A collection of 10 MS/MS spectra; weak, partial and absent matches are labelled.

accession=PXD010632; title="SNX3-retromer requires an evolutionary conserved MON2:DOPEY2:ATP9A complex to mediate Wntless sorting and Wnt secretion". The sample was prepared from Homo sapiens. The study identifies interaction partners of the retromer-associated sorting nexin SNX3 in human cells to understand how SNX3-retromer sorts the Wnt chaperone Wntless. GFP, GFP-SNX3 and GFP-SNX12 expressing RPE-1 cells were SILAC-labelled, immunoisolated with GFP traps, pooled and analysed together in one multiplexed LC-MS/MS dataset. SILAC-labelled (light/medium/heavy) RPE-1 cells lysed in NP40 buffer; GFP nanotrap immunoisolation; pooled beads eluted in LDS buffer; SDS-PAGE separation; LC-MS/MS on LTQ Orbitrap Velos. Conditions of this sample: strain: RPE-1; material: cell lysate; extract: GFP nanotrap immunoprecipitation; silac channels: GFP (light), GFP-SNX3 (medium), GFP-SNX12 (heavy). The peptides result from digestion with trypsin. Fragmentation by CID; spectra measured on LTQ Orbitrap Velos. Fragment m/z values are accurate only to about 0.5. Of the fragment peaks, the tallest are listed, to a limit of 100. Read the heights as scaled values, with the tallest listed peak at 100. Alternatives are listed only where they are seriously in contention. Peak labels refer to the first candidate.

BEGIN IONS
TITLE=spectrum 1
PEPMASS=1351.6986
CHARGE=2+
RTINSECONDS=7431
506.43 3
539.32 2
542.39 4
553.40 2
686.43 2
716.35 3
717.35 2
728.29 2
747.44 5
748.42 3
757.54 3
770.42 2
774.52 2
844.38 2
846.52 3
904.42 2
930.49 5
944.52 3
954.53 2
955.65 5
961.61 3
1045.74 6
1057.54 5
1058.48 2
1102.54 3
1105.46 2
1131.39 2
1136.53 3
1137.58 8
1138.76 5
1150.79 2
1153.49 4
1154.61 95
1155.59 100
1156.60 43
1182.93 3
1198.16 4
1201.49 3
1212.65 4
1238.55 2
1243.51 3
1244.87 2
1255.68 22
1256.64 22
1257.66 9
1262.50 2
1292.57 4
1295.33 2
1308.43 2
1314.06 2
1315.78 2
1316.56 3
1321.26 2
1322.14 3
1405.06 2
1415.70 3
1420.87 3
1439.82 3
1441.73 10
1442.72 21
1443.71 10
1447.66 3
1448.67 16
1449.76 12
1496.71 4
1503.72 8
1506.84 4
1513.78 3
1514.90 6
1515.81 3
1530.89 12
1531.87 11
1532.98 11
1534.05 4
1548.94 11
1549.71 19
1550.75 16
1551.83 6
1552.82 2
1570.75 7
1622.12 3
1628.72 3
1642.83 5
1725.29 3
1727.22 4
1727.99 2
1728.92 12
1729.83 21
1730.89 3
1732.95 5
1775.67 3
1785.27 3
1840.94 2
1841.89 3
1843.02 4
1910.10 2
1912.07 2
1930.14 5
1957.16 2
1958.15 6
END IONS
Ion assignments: 506.43 y4 | 846.52 y7 | 1057.54 y9 | 1154.61 y10 | 1255.68 y11 | 1441.73 y12 | 1840.94 y16 | 1447.66 b13 | 1548.94 b14 | 1136.53 y10-H2O | 1137.58 y10-NH3 | 1238.55 y11-NH3 | 1910.10 y17-H2O | 844.38 b8-H2O | 1530.89 b14-H2O | 1628.72 b15-NH3 | 1058.48 y9 13C | 1138.76 y10-NH3 13C | 1531.87 b14-H2O 13C | 1841.89 y16 13C
Match: FTQVTPTSLSAQWTPPNVQLTGYR(+10) (fairly confident, 90%)
Modified residues: a heavy SILAC label on R24
Share of listed intensity explained: 28%
Bonds covered: 7 of 23
Order not fixed by the main ion series: F1-S8, L9-Q12, P16-N17, V18-L20, T21-R24

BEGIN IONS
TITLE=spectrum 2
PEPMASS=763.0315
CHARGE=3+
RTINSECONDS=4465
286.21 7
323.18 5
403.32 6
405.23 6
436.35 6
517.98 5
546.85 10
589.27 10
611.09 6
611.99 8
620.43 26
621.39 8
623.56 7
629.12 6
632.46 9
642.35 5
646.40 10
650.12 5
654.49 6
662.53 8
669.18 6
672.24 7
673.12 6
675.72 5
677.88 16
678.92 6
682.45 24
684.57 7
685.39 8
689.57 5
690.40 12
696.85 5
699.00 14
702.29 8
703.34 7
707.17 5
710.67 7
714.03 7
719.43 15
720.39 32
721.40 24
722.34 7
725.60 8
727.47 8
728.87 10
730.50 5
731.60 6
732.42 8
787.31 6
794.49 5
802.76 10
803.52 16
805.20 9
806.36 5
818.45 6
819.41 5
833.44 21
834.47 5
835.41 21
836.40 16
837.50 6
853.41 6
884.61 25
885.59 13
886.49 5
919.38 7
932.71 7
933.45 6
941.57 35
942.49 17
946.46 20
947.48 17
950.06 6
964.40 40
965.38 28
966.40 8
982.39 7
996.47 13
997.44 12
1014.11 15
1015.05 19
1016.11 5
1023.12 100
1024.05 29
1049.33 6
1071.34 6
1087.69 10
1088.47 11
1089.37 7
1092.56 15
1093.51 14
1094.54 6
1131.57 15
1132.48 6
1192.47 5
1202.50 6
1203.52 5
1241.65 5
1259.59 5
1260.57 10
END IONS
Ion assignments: 403.32 y3 | 589.27 y5 | 720.39 y6 | 833.44 y7 | 996.47 y8 | 802.76 y13++ | 884.61 y14++ | 941.57 y15++ | 1023.12 y16++ | 682.45 y16+++ | 1087.69 y17++ | 1192.47 b9 | 646.40 b10++ | 1014.11 y16-H2O++ | 834.47 y7 13C
Match: LEYNYNSH(cam)NVYIMADKQK (leaning, 70%)

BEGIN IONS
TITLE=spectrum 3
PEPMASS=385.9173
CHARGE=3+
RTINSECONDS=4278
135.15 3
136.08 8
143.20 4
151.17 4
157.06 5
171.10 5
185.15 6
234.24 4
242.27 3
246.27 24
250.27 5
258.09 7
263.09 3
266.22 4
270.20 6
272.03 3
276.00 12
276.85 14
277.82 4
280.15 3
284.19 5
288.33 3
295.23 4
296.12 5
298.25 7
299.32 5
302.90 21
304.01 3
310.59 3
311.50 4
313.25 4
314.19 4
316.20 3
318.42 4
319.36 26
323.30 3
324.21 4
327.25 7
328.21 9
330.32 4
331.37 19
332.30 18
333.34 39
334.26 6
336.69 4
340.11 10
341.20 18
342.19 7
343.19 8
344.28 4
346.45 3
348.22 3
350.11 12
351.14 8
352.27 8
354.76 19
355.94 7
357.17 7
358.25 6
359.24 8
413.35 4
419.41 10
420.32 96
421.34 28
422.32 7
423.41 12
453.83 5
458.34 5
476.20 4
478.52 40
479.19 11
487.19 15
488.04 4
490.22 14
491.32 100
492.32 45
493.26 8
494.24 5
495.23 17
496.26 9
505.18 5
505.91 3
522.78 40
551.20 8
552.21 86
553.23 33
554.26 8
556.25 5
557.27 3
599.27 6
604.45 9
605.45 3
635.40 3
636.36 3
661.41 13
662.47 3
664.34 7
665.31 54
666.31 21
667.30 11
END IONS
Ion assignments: 151.17 y1 | 250.27 y2 | 420.32 y4 | 491.32 y5 | 246.27 y5++ | 604.45 y6 | 302.90 y6++ | 661.41 y7 | 331.37 y7++ | 495.23 b5 | 552.21 b6 | 276.85 b6++ | 665.31 b7 | 333.34 b7++ | 136.08 imm(Y) | 421.34 y4 13C | 492.32 y5 13C | 553.23 b6 13C | 605.45 y6 13C | 662.47 y7 13C | 666.31 b7 13C
Match: K(+4)GAAYGLAGLVK(+4) (fairly confident, 95%)
Modified residues: a SILAC label on K1 and a SILAC label on K12
Share of listed intensity explained: 52%
Bonds covered: 6 of 11
Order not fixed by the main ion series: K1-Y5, G9-L10

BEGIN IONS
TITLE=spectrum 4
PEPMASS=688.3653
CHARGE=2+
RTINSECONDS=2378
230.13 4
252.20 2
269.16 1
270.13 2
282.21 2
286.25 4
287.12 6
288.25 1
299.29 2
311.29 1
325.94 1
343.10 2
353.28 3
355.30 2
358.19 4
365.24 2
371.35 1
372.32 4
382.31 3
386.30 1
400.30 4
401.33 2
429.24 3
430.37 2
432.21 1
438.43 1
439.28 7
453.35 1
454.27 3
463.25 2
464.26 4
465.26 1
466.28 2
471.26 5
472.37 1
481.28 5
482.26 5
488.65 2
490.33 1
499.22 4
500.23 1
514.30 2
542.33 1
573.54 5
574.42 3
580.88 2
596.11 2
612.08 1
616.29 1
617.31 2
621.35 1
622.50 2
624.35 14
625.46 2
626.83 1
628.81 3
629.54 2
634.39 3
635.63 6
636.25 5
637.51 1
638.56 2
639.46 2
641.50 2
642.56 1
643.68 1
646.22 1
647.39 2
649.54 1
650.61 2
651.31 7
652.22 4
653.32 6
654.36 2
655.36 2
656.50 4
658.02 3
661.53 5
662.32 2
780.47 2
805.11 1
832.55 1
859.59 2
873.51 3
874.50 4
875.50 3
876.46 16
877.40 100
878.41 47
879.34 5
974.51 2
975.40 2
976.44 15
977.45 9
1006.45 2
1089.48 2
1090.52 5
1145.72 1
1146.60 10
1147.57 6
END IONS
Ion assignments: 286.25 y2 | 651.31 y5 | 780.47 y6 | 877.40 y7 | 439.28 y7++ | 976.44 y8 | 1146.60 y10 | 230.13 b2 | 287.12 b3 | 400.30 b4 | 499.22 b5 | 1090.52 b10 | 634.39 y5-NH3 | 270.13 b3-NH3 | 481.28 b5-H2O | 471.26 a5 | 500.23 b5 13C | 878.41 y7 13C | 977.45 y8 13C | 1147.57 y10 13C
Match: TQGLVPEHVETR(+10) (confident, 99%)
Modified residues: a heavy SILAC label on R12
Share of listed intensity explained: 54%
Bonds covered: 7 of 11
Order not fixed by the main ion series: T1-Q2, H8-E10, T11-R12

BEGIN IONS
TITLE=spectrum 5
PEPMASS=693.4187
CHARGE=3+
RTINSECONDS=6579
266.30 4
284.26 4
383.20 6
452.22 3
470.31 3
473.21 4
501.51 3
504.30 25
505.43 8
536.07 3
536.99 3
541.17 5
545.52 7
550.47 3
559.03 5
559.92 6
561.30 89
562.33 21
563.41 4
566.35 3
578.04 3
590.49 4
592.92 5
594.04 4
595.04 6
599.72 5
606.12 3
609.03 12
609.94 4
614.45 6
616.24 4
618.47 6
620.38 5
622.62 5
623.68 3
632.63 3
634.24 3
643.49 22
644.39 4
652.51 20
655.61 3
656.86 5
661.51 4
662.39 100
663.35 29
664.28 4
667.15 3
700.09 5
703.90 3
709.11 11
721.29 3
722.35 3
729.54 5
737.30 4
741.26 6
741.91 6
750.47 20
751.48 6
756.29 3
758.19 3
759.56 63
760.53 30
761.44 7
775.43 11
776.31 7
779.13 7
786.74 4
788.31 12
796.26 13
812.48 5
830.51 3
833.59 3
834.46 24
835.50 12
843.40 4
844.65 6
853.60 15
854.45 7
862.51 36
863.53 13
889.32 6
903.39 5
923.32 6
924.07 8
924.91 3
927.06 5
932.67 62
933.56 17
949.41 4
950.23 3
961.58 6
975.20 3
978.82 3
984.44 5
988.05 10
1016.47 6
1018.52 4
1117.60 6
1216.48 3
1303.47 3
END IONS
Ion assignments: 504.30 y4 | 561.30 y5 | 662.39 y6 | 775.43 y7 | 862.51 y8 | 961.58 y9 | 703.90 y13++ | 796.26 y15++ | 853.60 y16++ | 932.67 y18++ | 834.46 b8 | 1018.52 b10 | 1117.60 b11 | 609.03 b12++ | 652.51 b13++ | 709.11 b14++ | 759.56 b15++ | 788.31 b16++ | 541.17 b6-H2O | 643.49 b13-H2O++ | 750.47 b15-H2O++ | 505.43 y4 13C | 562.33 y5 13C | 663.35 y6 13C | 776.31 y7 13C | 835.50 b8 13C | 863.53 y8 13C
Match: LTSADALR(+6)PSVVSITGPLIR(+6) (confident, 99%)
Modified residues: a heavy SILAC label on R8 and a heavy SILAC label on R20
Share of listed intensity explained: 64%
Bonds covered: 12 of 19
Order not fixed by the main ion series: L1-T2, S3-A4, A6-L7, P9-S10, P17-R20

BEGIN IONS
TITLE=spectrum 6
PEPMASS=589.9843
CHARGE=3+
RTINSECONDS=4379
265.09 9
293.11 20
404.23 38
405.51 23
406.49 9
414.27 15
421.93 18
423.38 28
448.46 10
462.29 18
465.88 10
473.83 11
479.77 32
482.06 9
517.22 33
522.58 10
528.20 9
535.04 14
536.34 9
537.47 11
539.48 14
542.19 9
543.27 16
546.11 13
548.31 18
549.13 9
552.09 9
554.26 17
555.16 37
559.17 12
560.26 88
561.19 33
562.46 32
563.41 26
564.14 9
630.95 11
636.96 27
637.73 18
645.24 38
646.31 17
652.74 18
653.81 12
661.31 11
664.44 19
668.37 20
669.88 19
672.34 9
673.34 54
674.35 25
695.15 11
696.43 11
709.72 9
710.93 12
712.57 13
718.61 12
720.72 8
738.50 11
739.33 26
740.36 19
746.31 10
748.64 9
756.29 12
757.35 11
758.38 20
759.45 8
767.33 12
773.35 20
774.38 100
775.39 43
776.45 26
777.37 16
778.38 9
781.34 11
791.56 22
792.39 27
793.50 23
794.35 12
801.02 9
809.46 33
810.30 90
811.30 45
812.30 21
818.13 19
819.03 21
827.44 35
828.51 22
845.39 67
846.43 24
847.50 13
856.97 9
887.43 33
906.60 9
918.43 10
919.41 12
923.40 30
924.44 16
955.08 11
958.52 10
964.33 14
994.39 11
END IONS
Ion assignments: 560.26 y5 | 673.34 y6 | 774.38 y7 | 845.39 y8 | 423.38 y8++ | 958.52 y9 | 479.77 y9++ | 738.50 y14++ | 293.11 b2 | 739.33 b6 | 810.30 b7 | 923.40 b8 | 462.29 b8++ | 994.39 b9 | 548.31 b10++ | 809.46 b15++ | 543.27 y5-NH3 | 265.09 a2 | 561.19 y5 13C | 674.35 y6 13C | 775.39 y7 13C | 811.30 b7 13C | 846.43 y8 13C | 924.44 b8 13C
Match: K(+4)C(cam)M(ox)LDAALATLNTHGK(+4) (confident, 99%)
Modified residues: a SILAC label on K1, carbamidomethylation on C2, oxidation on M3 and a SILAC label on K16
Share of listed intensity explained: 41%
Bonds covered: 8 of 15
Order not fixed by the main ion series: K1-C2, M3-A6, N12-G15

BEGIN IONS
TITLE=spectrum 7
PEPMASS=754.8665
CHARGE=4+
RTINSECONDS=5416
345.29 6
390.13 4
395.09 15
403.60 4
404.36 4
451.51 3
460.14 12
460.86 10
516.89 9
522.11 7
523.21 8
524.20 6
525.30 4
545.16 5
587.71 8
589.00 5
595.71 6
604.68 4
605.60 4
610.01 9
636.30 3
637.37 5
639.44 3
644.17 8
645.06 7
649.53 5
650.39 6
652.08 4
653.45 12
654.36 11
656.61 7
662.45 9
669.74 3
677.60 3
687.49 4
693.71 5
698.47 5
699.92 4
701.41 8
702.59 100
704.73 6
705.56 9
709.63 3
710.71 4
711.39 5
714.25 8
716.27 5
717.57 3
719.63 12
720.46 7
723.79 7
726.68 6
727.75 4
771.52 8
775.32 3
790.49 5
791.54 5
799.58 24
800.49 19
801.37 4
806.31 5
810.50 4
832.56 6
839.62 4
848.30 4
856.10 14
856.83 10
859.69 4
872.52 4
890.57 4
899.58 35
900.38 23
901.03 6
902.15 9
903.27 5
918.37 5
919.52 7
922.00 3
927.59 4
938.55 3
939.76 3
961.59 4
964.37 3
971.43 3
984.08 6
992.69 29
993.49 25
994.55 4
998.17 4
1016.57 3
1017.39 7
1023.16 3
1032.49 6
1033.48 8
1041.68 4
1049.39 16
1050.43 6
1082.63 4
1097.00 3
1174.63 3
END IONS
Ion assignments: 637.37 y5 | 1017.39 y9 | 771.52 y14++ | 856.83 y16++ | 899.58 y17++ | 662.45 y18+++ | 1049.39 y19++ | 523.21 b4 | 806.31 b7 | 919.52 b8 | 460.14 b8++ | 1032.49 b9 | 516.89 b9++ | 610.01 b10++ | 653.45 b11++ | 705.56 y13-H2O++
Match: DRNHPSVIIWSLGNESGHGAN(deam)HDALYR (leaning, 65%) or DRNHPSVIIWSLGN(deam)ESGHGANHDALYR (doubtful, 20%)

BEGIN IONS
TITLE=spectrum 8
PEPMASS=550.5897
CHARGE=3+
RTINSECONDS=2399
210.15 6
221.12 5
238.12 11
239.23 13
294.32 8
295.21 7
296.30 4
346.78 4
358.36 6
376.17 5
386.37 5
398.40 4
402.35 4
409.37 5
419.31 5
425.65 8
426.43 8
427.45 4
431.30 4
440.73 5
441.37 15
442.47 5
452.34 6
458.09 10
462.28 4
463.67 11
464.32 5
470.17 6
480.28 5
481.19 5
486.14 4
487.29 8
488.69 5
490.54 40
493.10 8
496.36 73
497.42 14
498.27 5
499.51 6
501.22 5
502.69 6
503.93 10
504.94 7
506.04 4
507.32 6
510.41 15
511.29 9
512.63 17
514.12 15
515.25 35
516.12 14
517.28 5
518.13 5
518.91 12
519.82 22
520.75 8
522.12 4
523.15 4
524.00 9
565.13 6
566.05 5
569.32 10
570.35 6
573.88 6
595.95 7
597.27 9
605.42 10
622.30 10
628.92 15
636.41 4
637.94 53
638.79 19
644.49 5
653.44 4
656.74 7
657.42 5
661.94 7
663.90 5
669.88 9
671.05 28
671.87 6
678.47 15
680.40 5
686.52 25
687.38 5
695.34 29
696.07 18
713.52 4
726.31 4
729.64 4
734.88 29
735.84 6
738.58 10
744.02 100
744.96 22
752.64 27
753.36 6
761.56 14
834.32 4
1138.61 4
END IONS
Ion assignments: 294.32 y2 | 441.37 y3 | 503.93 y7++ | 569.32 y8++ | 637.94 y9++ | 695.34 y10++ | 744.02 y11++ | 496.36 y11+++ | 376.17 b3 | 605.42 b9++ | 752.64 b11++ | 628.92 y9-H2O++ | 686.52 y10-H2O++ | 734.88 y11-H2O++ | 510.41 b8-H2O++ | 669.88 b10-H2O++ | 442.47 y3 13C
Match: YPDHMKQHD(cam)FFK (tentative, 45%) or YPDHMKQH(cam)DFFK (doubtful, 20%) or YPDHMK(cam)QHDFFK (doubtful, 5%)

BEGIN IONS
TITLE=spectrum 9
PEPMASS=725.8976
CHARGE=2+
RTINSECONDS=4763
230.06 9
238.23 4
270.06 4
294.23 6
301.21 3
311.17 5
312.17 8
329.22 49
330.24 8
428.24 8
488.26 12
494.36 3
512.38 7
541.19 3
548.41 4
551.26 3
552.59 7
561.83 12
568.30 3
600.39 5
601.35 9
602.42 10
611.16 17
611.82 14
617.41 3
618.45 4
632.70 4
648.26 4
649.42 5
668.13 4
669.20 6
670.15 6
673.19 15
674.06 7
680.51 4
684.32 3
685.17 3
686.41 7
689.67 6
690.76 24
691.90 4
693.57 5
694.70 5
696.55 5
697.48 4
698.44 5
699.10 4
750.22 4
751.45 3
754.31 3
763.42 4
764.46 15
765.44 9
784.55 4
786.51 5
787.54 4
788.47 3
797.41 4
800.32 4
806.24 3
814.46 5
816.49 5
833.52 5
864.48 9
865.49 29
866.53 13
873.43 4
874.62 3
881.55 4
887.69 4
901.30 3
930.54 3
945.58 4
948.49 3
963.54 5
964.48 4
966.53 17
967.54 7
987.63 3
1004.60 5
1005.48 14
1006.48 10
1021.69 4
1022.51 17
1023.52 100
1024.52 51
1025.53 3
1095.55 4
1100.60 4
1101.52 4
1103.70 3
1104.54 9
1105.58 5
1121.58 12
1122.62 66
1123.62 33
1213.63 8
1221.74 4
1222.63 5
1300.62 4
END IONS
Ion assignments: 238.23 y2 | 488.26 y4 | 601.35 y5 | 764.46 y6 | 865.49 y7 | 966.53 y8 | 1023.52 y9 | 1122.62 y10 | 561.83 y10++ | 1221.74 y11 | 611.82 y11++ | 230.06 b2 | 329.22 b3 | 428.24 b4 | 963.54 b9 | 1100.60 b10 | 1213.63 b11 | 1300.62 b12 | 948.49 y8-H2O | 1005.48 y9-H2O | 1104.54 y10-H2O | 602.42 y11-H2O++ | 311.17 b3-H2O | 312.17 b3-NH3 | 568.30 b6-H2O | 301.21 a3 | 765.44 y6 13C | 866.53 y7 13C | 964.48 b9 13C | 967.54 y8 13C | 1006.48 y9-H2O 13C | 1024.52 y9 13C | 1123.62 y10 13C
Match: NDVVGTTYLHLSK(+4) (confident, 99%)
Modified residues: a SILAC label on K13
Share of listed intensity explained: 61%
Bonds covered: 11 of 12
Order not fixed by the main ion series: N1-D2

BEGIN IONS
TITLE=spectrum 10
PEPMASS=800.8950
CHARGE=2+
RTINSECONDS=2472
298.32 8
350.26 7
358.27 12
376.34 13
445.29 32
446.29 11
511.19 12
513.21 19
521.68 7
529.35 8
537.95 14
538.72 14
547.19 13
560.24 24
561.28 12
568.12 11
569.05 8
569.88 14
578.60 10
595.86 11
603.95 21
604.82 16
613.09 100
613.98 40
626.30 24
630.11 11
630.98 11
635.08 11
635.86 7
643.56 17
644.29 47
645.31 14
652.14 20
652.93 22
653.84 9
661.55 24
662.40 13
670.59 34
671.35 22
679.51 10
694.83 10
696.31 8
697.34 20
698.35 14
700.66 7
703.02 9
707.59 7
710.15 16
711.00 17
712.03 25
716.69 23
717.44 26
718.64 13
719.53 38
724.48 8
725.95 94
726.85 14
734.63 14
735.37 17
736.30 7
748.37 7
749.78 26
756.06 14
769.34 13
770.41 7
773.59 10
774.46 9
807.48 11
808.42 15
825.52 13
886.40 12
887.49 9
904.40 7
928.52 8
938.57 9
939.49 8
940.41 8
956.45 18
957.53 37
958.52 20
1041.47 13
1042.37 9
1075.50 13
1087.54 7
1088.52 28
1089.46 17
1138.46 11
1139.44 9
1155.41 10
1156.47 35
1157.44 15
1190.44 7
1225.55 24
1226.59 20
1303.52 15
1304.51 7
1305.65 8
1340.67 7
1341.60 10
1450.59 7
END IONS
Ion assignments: 298.32 y2 | 445.29 y3 | 560.24 y4 | 697.34 y5 | 825.52 y6 | 957.53 y7 | 1088.52 y8 | 1225.55 y9 | 613.09 y9++ | 1340.67 y10 | 670.59 y10++ | 719.53 y11++ | 513.21 b4 | 644.29 b5 | 904.40 b7 | 1041.47 b8 | 1156.47 b9 | 1303.52 b10 | 1450.59 b11 | 725.95 b11++ | 626.30 b5-H2O | 886.40 b7-H2O | 1138.46 b9-H2O | 748.37 a6 | 446.29 y3 13C | 561.28 y4 13C | 645.31 b5 13C | 958.52 y7 13C | 1042.37 b8 13C | 1089.46 y8 13C | 1157.44 b9 13C | 1226.59 y9 13C | 1304.51 b10 13C
Match: YPDHMK(+4)QHDFFK(+4) (confident, 99%)
Modified residues: a SILAC label on K6 and a SILAC label on K12
Share of listed intensity explained: 47%
Bonds covered: 11 of 11
Order not fixed by the main ion series: none